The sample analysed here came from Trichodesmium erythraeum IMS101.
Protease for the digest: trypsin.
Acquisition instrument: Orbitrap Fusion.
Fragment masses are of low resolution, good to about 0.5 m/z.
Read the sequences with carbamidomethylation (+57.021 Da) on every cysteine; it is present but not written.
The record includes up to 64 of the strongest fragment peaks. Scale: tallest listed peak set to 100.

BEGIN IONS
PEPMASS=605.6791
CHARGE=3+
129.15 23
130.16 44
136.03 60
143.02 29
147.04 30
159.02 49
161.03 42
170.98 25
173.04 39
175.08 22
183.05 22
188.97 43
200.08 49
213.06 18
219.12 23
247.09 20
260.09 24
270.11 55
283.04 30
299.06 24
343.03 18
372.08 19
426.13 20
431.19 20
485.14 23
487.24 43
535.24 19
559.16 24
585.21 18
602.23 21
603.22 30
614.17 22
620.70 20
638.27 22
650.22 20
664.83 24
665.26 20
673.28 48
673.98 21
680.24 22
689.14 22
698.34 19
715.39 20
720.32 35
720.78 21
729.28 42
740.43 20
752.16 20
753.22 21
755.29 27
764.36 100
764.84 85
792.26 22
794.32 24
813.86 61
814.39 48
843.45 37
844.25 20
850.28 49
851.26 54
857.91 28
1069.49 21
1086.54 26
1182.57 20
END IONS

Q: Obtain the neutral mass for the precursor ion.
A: That works out to 1814.015 Da: (m/z − 1.00728) × 3.

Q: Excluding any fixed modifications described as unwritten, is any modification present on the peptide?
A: No reportable modification.

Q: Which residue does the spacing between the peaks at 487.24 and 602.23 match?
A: The interval measures 114.99 and matches aspartate (D), residue mass 115.03.

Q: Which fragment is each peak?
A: 147.04 is y1; 260.09 is y2; 487.24 is y4; 602.23 is y5; 715.39 is y6; 843.45 is y7; 1086.54 is y9; 764.36 is y13^2; 813.86 is y14^2; 857.91 is y15^2; 188.97 is b2; 729.28 is b7; 585.21 is y5-NH3; 698.34 is y6-NH3; 170.98 is b2-H2O; 270.11 is b3-H2O; 161.03 is a2; 664.83 is y11^2 or b12^2

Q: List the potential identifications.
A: TSVAQLEKDKIDNLLK
Chance of being right: 99%
Other contenders: n/a

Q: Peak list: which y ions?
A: y1, y2, y4, y5, y6, y7, y9, y13, y14 and y15.

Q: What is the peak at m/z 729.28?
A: The ion b7 accounts for m/z 729.28: the first 7 residues (TSVAQLE), charge 1+.